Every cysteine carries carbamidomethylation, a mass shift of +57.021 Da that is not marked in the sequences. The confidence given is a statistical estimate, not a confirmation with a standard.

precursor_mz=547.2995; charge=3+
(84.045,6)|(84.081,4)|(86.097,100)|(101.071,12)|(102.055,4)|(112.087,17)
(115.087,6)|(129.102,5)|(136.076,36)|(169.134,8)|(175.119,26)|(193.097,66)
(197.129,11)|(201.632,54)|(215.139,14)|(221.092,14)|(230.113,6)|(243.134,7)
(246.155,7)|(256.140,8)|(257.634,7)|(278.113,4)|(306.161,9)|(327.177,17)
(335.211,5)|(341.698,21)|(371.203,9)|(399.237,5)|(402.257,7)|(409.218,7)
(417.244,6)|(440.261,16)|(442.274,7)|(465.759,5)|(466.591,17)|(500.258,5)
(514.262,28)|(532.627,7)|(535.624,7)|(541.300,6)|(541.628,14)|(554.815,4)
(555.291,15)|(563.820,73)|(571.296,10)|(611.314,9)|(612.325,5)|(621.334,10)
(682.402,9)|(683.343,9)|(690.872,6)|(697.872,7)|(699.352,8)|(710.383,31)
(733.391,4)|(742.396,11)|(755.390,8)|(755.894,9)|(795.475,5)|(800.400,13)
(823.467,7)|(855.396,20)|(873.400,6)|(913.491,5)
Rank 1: LERDPVITQADRAR
Confidence in the match: 0.99
Modifications: none
Monoisotopic mass: 1638.8802 Da
Precursor error: -2.1 ppm
Backbone bonds with an ion: 9 of 13
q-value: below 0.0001
Peak identities:
m/z 84.045: Imm-E-H2O
m/z 86.097: Imm-L/I
m/z 101.071: Imm-Q
m/z 102.055: Imm-E
m/z 112.087: Imm-R-NH3
m/z 169.134: int(PV-CO)
m/z 175.119: y1
m/z 197.129: int(PV)
m/z 201.632: y3^2
m/z 215.139: a2
m/z 230.113: int(TQ)
m/z 243.134: b2
m/z 246.155: y2
m/z 257.634: b4^2
m/z 306.161: b5^2
m/z 399.237: b3
m/z 402.257: y3
m/z 409.218: y7^2
m/z 465.759: y8^2
m/z 466.591: y12^3
m/z 500.258: y4-NH3
m/z 514.262: b4
m/z 541.300: prec-H2O^3
m/z 541.628: prec-NH3^3
m/z 554.815: y10-H2O^2
m/z 563.820: y10^2
m/z 571.296: y5-NH3
m/z 611.314: b5
m/z 612.325: y11-H2O^2
m/z 621.334: y11^2
m/z 690.872: y12-NH3^2
m/z 697.872: b12^2
m/z 699.352: y6-NH3
m/z 710.383: b6
m/z 733.391: b13^2
m/z 755.390: y13-NH3^2
m/z 755.894: y13-NH3^2 13C
m/z 795.475: a7
m/z 800.400: y7-NH3
m/z 823.467: b7
m/z 913.491: y8-NH3

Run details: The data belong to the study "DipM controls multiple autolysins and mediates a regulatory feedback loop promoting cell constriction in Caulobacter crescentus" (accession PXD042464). The sample was taken from Caulobacter vibrioides. Recorded for this sample: strain: NA1000 derivative; material: cells; extract: anti-FLAG co-immunoprecipitation after formaldehyde crosslinking. Proteolytic enzyme: trypsin. Mass spectrometer Q Exactive Plus, fragmentation HCD.